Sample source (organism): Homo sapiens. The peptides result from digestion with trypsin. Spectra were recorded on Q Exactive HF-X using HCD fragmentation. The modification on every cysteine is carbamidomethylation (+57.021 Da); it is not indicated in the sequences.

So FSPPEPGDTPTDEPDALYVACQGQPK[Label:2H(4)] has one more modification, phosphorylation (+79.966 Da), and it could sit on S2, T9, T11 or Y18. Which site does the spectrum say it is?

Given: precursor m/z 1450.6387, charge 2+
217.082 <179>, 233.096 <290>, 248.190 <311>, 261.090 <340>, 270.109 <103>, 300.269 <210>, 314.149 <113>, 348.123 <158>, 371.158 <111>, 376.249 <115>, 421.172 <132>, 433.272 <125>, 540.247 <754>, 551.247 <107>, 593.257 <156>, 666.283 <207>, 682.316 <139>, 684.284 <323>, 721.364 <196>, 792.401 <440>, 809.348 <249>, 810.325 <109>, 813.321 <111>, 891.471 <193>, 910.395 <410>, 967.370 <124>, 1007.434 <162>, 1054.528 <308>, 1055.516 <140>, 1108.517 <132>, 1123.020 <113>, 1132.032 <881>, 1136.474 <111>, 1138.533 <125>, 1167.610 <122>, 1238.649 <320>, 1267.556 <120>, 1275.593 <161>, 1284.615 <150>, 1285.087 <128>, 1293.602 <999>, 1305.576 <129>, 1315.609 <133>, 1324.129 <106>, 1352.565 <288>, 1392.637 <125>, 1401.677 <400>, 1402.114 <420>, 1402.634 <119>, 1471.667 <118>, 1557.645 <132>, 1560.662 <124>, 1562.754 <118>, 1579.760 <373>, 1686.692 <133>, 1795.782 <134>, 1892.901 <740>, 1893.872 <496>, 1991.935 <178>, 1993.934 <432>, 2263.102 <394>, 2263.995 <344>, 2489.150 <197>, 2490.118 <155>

A modification at S2 accounts for y21(2+) at 1132.032, y24(2+) at 1293.602 and y18 at 1993.934, whereas one at T9 does not. A fit to y21(2+) at 1132.032, y24(2+) at 1293.602 and y17 at 1892.901 is obtained with S2 and not with T11. The observation of y21(2+) at 1132.032, y24(2+) at 1293.602 and y17 at 1892.901 is consistent with S2 and inconsistent with Y18. The modified residue is S2: FS[Phospho]PPEPGDTPTDEPDALYVACQGQPK[Label:2H(4)].

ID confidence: 0.99
Peak identities: 217.082 is internal DT; 248.190 is y2; 270.109 is internal PGD; 314.149 is b3-98; 371.158 is internal PGDT; 376.249 is y3; 433.272 is y4; 540.247 is b5-98; 593.257 is internal PPEPGD; 721.364 is y6; 792.401 is y7; 809.348 is b8-98; 891.471 is y8; 910.395 is b9-98; 1007.434 is b10-98; 1054.528 is y9; 1123.020 is y21-18(2+); 1132.032 is y21(2+); 1167.610 is y10; 1238.649 is y11; 1284.615 is y24-18(2+); 1285.087 is y24-17(2+); 1293.602 is y24(2+); 1352.565 is b13-98; 1562.754 is y14-17; 1579.760 is y14; 1892.901 is y17; 1993.934 is y18; 2489.150 is y23